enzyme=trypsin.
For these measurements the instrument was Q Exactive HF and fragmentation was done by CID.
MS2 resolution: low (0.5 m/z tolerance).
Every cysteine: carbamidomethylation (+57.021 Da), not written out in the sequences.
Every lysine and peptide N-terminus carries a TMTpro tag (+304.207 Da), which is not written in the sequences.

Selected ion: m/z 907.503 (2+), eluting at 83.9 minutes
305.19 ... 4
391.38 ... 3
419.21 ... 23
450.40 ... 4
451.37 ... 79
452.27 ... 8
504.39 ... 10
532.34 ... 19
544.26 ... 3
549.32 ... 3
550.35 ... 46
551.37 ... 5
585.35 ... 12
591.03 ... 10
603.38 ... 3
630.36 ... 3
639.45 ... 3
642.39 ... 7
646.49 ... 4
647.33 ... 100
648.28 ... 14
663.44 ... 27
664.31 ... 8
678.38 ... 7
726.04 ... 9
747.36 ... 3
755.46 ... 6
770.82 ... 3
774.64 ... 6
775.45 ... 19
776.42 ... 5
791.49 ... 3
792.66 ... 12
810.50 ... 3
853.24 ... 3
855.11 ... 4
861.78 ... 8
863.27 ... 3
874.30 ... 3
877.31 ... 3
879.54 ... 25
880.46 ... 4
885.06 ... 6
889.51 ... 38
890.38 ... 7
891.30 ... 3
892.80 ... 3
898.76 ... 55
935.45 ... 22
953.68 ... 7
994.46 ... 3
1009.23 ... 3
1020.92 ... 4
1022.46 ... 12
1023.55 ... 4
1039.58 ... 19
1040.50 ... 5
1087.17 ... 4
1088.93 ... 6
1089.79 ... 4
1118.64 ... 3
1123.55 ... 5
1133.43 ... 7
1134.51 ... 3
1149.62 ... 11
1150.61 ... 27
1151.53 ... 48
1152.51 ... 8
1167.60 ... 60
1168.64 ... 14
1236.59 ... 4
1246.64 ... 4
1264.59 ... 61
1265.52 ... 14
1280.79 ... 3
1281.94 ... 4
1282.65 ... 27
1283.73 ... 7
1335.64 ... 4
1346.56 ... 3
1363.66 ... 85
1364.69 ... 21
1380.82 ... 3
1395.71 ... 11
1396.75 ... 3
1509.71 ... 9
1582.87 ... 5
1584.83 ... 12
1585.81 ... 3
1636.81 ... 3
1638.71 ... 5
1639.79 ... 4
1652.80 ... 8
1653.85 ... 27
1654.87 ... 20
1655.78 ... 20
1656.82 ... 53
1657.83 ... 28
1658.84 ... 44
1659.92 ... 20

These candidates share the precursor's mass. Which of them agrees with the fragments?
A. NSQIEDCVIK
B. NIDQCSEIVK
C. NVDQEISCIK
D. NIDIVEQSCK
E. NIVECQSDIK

Select B (NIDQCSEIVK). Count of matched b and y ions: 8 for A, 18 for B, 6 for C, 8 for D and 6 for E.

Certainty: very strong, 99%
Ions assigned: a(1) at 391.38, b(1) at 419.21, y(1) at 451.37, y(1) 13C at 452.27, a(2) at 504.39, b(2) at 532.34, y(2) at 550.35, y(2) 13C at 551.37, b(3)-17 at 630.36, y(3)-17 at 646.49, b(3) at 647.33, b(3) 13C at 648.28, y(3) at 663.44, y(3) 13C at 664.31, a(4) at 747.36, b(4) at 775.45, b(4) 13C at 776.42, y(4) at 792.66, y(5) at 879.54, y(5) 13C at 880.46, precursor-18(2+) at 898.76, b(5) at 935.45, a(6) at 994.46, b(6) at 1022.46, b(6) 13C at 1023.55, y(6) at 1039.58, y(6) 13C at 1040.50, a(7) at 1123.55, b(7)-18 at 1133.43, y(7)-18 at 1149.62, y(7)-17 at 1150.61, b(7) at 1151.53, b(7) 13C at 1152.51, y(7) at 1167.60, y(7) 13C at 1168.64, a(8) at 1236.59, b(8)-18 at 1246.64, b(8) at 1264.59, b(8) 13C at 1265.52, y(8) at 1282.65, y(8) 13C at 1283.73, a(9) at 1335.64, b(9)-17 at 1346.56, b(9) at 1363.66, b(9) 13C at 1364.69, y(9) at 1395.71, y(9) 13C at 1396.75